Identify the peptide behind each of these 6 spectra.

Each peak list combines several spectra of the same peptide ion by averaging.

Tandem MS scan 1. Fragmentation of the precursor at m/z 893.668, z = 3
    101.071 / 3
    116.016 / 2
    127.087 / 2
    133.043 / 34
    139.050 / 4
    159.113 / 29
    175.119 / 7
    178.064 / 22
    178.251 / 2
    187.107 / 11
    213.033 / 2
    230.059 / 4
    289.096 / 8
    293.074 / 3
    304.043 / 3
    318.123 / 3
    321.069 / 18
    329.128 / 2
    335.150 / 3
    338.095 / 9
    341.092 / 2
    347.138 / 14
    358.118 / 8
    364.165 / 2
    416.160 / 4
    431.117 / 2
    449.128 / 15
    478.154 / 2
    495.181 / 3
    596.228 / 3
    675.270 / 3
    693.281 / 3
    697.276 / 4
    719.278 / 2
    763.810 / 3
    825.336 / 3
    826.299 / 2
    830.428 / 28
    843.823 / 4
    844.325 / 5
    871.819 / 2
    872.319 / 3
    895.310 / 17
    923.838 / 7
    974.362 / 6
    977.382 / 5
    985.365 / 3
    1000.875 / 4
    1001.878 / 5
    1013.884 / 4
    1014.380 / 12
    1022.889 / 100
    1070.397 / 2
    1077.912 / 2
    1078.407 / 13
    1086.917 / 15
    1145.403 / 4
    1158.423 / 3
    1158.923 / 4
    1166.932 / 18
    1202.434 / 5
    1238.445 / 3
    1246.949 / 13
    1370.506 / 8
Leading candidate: SVC[+57.0215]C[+57.0215]QPTC[+57.0215]C[+57.0215]RPQC[+57.0215]C[+57.0215]QTTC[+57.0215]C[+57.0215]R (prob. 99%)
Matched intensity: 73%
Protein's organism: Homo sapiens
Ion assignments: imm(Q) at 101.071, imm(C(cam)) at 133.043, a2+ at 159.113, y1+ at 175.119, b2+ at 187.107, internal C[+57.0215]Q at 289.096, internal C[+57.0215]C[+57.0215]-CO at 293.074, y2-NH3+ at 318.123, internal C[+57.0215]C[+57.0215] at 321.069, b3-H2O+ at 329.128, y2+ at 335.150, b3+ at 347.138, internal C[+57.0215]C[+57.0215]Q at 449.128, y3-NH3+ at 478.154, y3+ at 495.181, y4+ at 596.228, internal PTC[+57.0215]C[+57.0215]R at 675.270, y5+ at 697.276, y11++ at 763.810, y6+ at 825.336, y12++ at 843.823, y12++ iso1 at 844.325, y13++ at 923.838, y14++ at 974.362, y7+ at 985.365, y15-H2O++ at 1013.884, y15-NH3++ at 1014.380, y15++ at 1022.889, y16-H2O++ at 1077.912, y16-NH3++ at 1078.407, y16++ at 1086.917, y8+ at 1145.403, y17-NH3++ at 1158.423, y17-NH3++ iso1 at 1158.923, y17++ at 1166.932, y18-NH3++ at 1238.445, y18++ at 1246.949, y10+ at 1370.506

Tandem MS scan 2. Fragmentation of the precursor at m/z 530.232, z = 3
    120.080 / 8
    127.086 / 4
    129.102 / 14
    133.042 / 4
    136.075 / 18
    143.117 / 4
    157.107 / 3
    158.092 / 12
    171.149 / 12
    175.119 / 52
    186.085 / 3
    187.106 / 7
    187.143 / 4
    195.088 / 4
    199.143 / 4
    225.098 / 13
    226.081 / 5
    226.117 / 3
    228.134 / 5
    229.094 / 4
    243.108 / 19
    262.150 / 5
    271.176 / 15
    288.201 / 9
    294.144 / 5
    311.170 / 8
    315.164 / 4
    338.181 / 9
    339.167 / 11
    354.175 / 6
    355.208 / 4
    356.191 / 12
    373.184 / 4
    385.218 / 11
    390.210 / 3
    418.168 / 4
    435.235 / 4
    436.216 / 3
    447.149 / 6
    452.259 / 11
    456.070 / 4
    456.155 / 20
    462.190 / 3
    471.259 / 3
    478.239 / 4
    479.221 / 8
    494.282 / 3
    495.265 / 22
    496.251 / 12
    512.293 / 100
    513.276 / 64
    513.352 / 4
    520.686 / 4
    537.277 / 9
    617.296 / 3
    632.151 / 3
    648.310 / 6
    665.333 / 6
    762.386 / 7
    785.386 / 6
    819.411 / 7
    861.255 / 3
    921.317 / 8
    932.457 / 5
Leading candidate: QGSYSSC[+57.0215]GPQFQSR (prob. 99%)
Matched intensity: 23%
Protein's organism: Homo sapiens
Ion assignments: imm(F) at 120.080, imm(C(cam)) at 133.042, imm(Y) at 136.075, y1-H2O+ at 157.107, a2+ at 158.092, y1+ at 175.119, b2+ at 186.085, y2+ at 262.150, y3-NH3+ at 373.184, y3+ at 390.210, b4-H2O+ at 418.168, y4+ at 537.277, y5-NH3+ at 648.310, y5+ at 665.333, y6+ at 762.386, y7+ at 819.411

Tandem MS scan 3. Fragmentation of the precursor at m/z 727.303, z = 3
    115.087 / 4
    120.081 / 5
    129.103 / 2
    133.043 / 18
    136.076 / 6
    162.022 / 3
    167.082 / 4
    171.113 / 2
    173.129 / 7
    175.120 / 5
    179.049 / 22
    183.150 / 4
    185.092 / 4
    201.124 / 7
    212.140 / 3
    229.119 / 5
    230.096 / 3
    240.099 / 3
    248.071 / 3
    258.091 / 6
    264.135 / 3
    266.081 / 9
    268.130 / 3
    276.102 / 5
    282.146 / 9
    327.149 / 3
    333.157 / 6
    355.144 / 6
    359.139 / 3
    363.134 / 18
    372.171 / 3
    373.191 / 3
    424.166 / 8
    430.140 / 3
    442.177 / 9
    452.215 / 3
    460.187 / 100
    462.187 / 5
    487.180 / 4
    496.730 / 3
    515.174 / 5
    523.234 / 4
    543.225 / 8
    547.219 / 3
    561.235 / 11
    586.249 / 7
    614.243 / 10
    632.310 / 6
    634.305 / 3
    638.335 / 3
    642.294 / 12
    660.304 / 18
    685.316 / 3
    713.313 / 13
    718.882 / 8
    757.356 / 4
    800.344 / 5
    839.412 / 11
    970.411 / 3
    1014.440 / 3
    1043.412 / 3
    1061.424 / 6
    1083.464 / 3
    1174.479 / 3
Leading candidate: VEGTC[+57.0215]LPPC[+57.0215]C[+57.0215]VVSC[+57.0215]TPPSC[+57.0215] (prob. 99%)
Matched intensity: 69%
Protein's organism: Homo sapiens
Ion assignments: imm(C(cam)) at 133.043, internal PS-H2O at 167.082, y1+ at 179.049, internal PS at 185.092, a2+ at 201.124, b2+ at 229.119, internal PC[+57.0215]-CO at 230.096, y2-H2O+ at 248.071, internal PC[+57.0215] at 258.091, internal PPS-H2O at 264.135, y2+ at 266.081, b3-H2O+ at 268.130, internal PPS at 282.146, internal PPC[+57.0215] at 355.144, internal C[+57.0215]TP at 359.139, y3+ at 363.134, y4-H2O+ at 442.177, y4+ at 460.187, internal PPC[+57.0215]C[+57.0215] at 515.174, y5-H2O+ at 543.225, b5+ at 547.219, y5+ at 561.235, internal PPC[+57.0215]C[+57.0215]V at 614.243, a6+ at 632.310, b6-H2O+ at 642.294, b6+ at 660.304, internal PPC[+57.0215]C[+57.0215]VV at 713.313, b7+ at 757.356, b9+ at 1014.440, b10+ at 1174.479

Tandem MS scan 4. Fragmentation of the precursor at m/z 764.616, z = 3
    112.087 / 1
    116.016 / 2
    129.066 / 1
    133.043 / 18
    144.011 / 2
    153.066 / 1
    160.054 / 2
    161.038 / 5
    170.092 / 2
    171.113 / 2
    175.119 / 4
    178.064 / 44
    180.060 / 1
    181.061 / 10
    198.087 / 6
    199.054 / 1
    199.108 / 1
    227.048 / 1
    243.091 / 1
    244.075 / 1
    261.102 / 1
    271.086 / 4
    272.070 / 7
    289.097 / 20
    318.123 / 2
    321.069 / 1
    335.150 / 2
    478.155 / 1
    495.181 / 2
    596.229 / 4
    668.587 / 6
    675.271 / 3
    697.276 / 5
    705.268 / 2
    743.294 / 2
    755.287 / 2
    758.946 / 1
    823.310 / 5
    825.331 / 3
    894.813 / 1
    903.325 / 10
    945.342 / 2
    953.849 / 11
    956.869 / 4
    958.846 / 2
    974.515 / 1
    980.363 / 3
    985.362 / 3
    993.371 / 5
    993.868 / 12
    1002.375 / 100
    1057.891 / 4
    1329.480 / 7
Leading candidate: C[+57.0215]QPTC[+57.0215]C[+57.0215]RPSC[+57.0215]C[+57.0215]QTTC[+57.0215]C[+57.0215]R (prob. 99%)
Matched intensity: 72%
Ion assignments: imm(R-NH3) at 112.087, a1+ at 133.043, internal PT-CO at 171.113, y1+ at 175.119, internal PT at 199.108, a2+ at 261.102, b2-H2O+ at 271.086, b2-NH3+ at 272.070, b2+ at 289.097, y2-NH3+ at 318.123, internal C[+57.0215]C[+57.0215] at 321.069, y2+ at 335.150, y3-NH3+ at 478.155, y3+ at 495.181, y4+ at 596.229, y15+++ at 668.587, internal PTC[+57.0215]C[+57.0215]R at 675.271, y5+ at 697.276, y11++ at 743.294, precursor-NH3+++ at 758.946, y12++ at 823.310, y6+ at 825.331, y13-NH3++ at 894.813, y13++ at 903.325, b7-H2O+ at 945.342, y14++ at 953.849, y7+ at 985.362, y15-H2O++ at 993.371, y15-NH3++ at 993.868, y15++ at 1002.375, y16-NH3++ at 1057.891, y10+ at 1329.480

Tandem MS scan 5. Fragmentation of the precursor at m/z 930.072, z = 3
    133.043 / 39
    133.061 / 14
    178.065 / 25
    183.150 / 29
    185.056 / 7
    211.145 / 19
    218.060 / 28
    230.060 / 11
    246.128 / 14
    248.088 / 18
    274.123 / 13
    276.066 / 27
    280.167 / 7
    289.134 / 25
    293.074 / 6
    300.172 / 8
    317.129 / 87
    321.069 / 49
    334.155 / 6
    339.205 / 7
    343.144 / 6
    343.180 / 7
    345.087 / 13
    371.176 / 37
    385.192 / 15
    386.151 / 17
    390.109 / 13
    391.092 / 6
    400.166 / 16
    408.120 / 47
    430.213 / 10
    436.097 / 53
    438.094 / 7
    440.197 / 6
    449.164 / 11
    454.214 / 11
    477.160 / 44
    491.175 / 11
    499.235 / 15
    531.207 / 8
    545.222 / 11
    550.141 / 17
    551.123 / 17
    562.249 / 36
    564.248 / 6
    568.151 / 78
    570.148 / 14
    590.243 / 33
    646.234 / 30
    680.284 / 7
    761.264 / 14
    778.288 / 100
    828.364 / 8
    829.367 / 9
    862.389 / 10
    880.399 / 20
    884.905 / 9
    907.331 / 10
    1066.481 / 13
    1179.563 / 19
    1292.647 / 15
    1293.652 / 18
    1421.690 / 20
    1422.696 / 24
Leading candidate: C[+57.0215]GVC[+57.0215]LPSTC[+57.0215]PHTVWLLEPIC[+57.0215]C[+57.0215]DN (prob. 99%)
Matched intensity: 72%
Protein's organism: Homo sapiens
Ion assignments: a1+ at 133.043, y1+ at 133.061, internal LP-CO at 183.150, internal LP at 211.145, b2+ at 218.060, internal C[+57.0215]L-CO at 246.128, y2+ at 248.088, internal C[+57.0215]L at 274.123, internal C[+57.0215]D at 276.066, a3+ at 289.134, internal C[+57.0215]C[+57.0215]-CO at 293.074, internal WL at 300.172, b3+ at 317.129, internal C[+57.0215]C[+57.0215] at 321.069, internal C[+57.0215]LP at 371.176, y3-H2O+ at 390.109, y3-NH3+ at 391.092, y3+ at 408.120, internal GVC[+57.0215]L at 430.213, internal C[+57.0215]C[+57.0215]D at 436.097, a4+ at 449.164, b4+ at 477.160, internal PIC[+57.0215]C[+57.0215] at 531.207, y4-H2O+ at 550.141, y4-NH3+ at 551.123, a5+ at 562.249, y4+ at 568.151, b5+ at 590.243, internal PIC[+57.0215]C[+57.0215]D at 646.234, internal PSTC[+57.0215]PH at 680.284, y6-NH3+ at 761.264, y6+ at 778.288, b14++ at 828.364, b15++ at 884.905, y7+ at 907.331

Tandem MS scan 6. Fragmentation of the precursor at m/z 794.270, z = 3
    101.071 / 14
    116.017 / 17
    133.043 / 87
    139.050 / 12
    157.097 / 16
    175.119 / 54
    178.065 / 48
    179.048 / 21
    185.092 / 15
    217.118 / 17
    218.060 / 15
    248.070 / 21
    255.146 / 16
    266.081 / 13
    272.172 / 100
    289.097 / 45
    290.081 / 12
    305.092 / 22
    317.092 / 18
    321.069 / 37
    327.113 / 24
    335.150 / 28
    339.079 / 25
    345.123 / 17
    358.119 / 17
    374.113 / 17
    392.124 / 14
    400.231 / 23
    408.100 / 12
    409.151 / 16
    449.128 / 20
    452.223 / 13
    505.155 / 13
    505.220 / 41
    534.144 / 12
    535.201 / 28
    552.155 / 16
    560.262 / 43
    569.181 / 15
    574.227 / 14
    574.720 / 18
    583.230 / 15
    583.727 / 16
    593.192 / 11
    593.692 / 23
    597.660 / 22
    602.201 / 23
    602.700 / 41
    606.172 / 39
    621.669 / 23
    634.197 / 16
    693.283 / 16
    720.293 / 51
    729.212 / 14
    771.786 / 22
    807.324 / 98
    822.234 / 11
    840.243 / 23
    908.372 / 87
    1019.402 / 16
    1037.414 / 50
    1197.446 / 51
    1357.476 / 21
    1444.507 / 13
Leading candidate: C[+57.0215]GSSC[+57.0215]C[+57.0215]QPSC[+57.0215]C[+57.0215]ETSC[+57.0215]C[+57.0215]QPR (prob. 99%)
Matched intensity: 64%
Protein's organism: Homo sapiens
Ion assignments: imm(Q) at 101.071, a1+ at 133.043, internal PS-CO at 157.097, y1+ at 175.119, internal PS at 185.092, b2+ at 218.060, internal SC[+57.0215] at 248.070, y2-NH3+ at 255.146, y2+ at 272.172, internal C[+57.0215]Q at 289.097, internal C[+57.0215]E at 290.081, b3+ at 305.092, internal C[+57.0215]C[+57.0215] at 321.069, internal PSC[+57.0215]-H2O at 327.113, internal PSC[+57.0215] at 345.123, b4-H2O+ at 374.113, b4+ at 392.124, y3+ at 400.231, internal SC[+57.0215]C[+57.0215] at 408.100, internal C[+57.0215]C[+57.0215]Q at 449.128, internal PSC[+57.0215]C[+57.0215] at 505.155, b5-H2O+ at 534.144, b5+ at 552.155, y4+ at 560.262, internal PSC[+57.0215]C[+57.0215]E at 634.197, y5+ at 720.293, y6+ at 807.324, b7-H2O+ at 822.234, b7+ at 840.243, y7+ at 908.372, y8-H2O+ at 1019.402, y8+ at 1037.414, y9+ at 1197.446, y10+ at 1357.476, y11+ at 1444.507

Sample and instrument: Species of origin: Homo sapiens. The technique used to fragment the peptides was HCD.